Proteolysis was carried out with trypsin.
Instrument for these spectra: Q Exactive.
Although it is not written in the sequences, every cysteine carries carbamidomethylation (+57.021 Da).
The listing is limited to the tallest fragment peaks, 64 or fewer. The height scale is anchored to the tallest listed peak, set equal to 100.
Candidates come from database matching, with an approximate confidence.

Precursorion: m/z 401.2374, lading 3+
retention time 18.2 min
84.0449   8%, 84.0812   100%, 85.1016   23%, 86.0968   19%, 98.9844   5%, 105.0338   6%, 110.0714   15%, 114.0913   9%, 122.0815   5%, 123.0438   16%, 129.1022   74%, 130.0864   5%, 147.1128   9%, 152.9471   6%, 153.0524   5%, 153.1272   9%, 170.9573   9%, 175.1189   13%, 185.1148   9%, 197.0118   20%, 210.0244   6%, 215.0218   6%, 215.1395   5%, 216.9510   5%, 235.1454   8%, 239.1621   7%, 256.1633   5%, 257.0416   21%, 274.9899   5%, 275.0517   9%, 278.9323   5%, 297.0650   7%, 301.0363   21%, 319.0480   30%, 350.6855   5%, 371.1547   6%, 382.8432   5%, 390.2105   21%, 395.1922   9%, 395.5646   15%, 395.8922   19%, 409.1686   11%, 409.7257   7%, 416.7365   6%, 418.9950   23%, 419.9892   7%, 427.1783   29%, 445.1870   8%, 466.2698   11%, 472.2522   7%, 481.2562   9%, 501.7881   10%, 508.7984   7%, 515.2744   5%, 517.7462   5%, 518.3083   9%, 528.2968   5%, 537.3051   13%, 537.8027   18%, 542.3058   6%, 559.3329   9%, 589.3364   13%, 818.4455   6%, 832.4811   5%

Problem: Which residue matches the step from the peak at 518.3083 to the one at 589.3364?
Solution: Taking the difference yields 71.0281, in agreement with alanine (A), residue mass 71.0371.

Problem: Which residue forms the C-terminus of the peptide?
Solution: The residue is arginine (R).

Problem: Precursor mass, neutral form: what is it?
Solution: Neutral mass = 3 × (m/z − 1.00728) = 1200.690 Da.

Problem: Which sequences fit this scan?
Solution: KAALTQAKSQR
Posterior probability: 99%
Alternative assignments: -

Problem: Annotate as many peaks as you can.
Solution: imm K-NH3 84.0812; y3 390.2105; imm L/I 86.0968; prec-NH3 3+ 395.5646; y1 175.1189; y5 589.3364; y10 2+ 537.3051; y8 2+ 466.2698; y9 2+ 501.7881; y4 518.3083; imm Q-NH3 84.0449; y7 2+ 409.7257; y7 818.4455; y10-H2O 2+ 528.2968; y6-NH3 2+ 350.6855

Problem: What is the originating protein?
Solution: Splicing factor 45 (RBM17, Q96I25, Homo sapiens), residues 34 to 44; number of other genes with the same peptide: 1.

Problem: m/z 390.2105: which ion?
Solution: Ion: y3. m/z: 390.2105. Corresponds to the last 3 residues (SQR), charge 1+.

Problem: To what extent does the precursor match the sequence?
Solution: The error is -2.9 ppm, given a calculated m/z of 401.2386.

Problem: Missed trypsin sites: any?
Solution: Yes, 2: after K1 and K8.